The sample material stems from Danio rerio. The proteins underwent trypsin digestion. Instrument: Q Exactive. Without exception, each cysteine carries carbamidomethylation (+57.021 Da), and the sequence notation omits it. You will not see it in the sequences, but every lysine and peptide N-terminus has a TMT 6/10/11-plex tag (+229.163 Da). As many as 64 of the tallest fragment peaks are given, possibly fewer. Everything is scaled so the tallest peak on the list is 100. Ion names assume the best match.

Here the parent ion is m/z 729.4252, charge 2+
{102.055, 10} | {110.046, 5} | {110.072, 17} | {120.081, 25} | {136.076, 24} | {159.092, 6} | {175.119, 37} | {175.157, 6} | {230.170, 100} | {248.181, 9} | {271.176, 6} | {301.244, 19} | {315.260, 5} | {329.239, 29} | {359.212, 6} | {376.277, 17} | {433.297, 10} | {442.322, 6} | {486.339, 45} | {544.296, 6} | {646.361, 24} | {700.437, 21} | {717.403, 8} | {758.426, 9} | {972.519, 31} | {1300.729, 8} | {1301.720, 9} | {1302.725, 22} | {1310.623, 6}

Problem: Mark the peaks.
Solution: intact tag (230.17) | y4 (486.34) | y1 (175.12) | b7 (972.52) | b1 (329.24) | y6 (700.44) | a1 (301.24) | b5 (758.43) | b2 (442.32) | y2-NH3 (271.18)

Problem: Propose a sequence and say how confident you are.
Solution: VLSNDVDVVLR (firm, 99%)

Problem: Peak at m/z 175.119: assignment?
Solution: Identity of m/z 175.119: y1 - the last residue (R), charge 1+.

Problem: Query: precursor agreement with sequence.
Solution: Compared with the calculated m/z (729.4299), the error amounts to -6.4 ppm.

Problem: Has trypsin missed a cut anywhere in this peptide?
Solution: No.

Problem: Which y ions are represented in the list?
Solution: y1, y4 and y6.